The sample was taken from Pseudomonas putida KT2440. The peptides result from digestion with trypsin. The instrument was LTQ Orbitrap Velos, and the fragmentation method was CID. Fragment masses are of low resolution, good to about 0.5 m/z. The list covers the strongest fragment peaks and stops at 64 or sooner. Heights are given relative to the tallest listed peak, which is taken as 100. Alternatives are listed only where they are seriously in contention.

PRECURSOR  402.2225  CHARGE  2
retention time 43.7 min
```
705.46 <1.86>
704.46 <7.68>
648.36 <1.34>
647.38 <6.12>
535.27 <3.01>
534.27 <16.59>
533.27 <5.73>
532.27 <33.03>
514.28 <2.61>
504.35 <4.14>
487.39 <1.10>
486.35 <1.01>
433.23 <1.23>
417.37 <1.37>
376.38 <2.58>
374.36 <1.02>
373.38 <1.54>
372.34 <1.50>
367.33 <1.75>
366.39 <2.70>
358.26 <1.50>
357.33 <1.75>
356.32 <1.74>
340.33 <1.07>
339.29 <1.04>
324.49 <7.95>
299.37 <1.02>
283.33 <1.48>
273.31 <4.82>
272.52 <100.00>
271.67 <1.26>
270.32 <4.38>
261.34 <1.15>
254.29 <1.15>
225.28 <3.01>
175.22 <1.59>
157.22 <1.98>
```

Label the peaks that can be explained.
272.52 (y2+) | 532.27 (b5+) | 534.27 (y4+) | 324.49 (y5++) | 704.46 (y6+) | 647.38 (y5+) | 533.27 (b5+ iso1) | 270.32 (b3+) | 504.35 (a5+) | 535.27 (y4+ iso1) | 514.28 (b5-H2O+) | 705.46 (y6+ iso1) | 648.36 (y5+ iso1)

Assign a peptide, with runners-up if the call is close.
VGLFDPR
Confidence: almost certain
Not ruled out: n/a

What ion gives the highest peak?
The peak at m/z 272.52 comes from y2+, that is, the last 2 residues (PR), charge 1+.

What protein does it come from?
Glycosyl transferase (PP_3135, Q88I66), residues 188 to 194.